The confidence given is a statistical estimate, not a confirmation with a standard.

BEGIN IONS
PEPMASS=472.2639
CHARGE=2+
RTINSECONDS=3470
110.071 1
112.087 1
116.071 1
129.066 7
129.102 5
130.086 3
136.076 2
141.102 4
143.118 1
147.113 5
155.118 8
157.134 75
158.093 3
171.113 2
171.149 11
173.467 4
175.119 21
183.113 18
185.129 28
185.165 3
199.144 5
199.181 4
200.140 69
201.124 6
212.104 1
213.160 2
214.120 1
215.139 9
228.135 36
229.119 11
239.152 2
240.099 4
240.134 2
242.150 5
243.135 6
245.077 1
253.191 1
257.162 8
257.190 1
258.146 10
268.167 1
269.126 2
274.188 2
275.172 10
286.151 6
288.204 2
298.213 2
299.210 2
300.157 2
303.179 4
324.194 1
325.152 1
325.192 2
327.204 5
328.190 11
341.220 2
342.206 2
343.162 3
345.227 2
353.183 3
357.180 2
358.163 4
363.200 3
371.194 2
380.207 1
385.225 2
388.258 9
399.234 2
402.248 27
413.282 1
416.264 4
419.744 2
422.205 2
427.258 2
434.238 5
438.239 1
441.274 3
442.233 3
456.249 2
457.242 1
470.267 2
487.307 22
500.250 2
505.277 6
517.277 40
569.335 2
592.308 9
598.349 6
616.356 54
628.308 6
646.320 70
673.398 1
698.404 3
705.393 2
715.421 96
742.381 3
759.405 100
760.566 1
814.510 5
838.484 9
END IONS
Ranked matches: {"AIIEDVQR": "confident, 99%"}
Modified residues: none
Molecular formula: C40H70N12O14
Calculated mass: 942.5134 Da
Intensity explained: 54%
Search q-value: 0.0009
Observed mass: 942.513 Da
Stretches of unproven order: A1-I2
Assigned peaks:
| m/z | ion |
|---|---|
| 112.09 | R-NH3 immonium |
| 157.13 | a_2 |
| 158.09 | y_1-NH3 |
| 175.12 | y_1 |
| 185.13 | b_2 |
| 200.14 | int VQ-CO |
| 215.14 | int IE-CO |
| 228.14 | int VQ |
| 243.14 | int IE |
| 245.08 | int ED |
| 286.15 | y_2-NH3 |
| 298.21 | b_3 |
| 303.18 | y_2 |
| 343.16 | int DVQ |
| 358.16 | int IED |
| 380.21 | y_6²⁺ |
| 385.23 | y_3-NH3 |
| 402.25 | y_3 |
| 427.26 | b_4 |
| 500.25 | y_4-NH3 |
| 517.28 | y_4 |
| 628.31 | y_5-H2O |
| 646.32 | y_5 |
| 742.38 | y_6-NH3 |
| 759.41 | y_6 |

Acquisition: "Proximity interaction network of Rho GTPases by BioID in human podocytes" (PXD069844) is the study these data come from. Sampled organism(s): Homo sapiens. Sample details: material: immortalized podocytes, streptavidin pulldown; treatment: BioID bait Rac1; genotype: nucleotide-free mutant. Proteolytic enzyme: trypsin. The mass spectrometer used for acquisition was Orbitrap Fusion.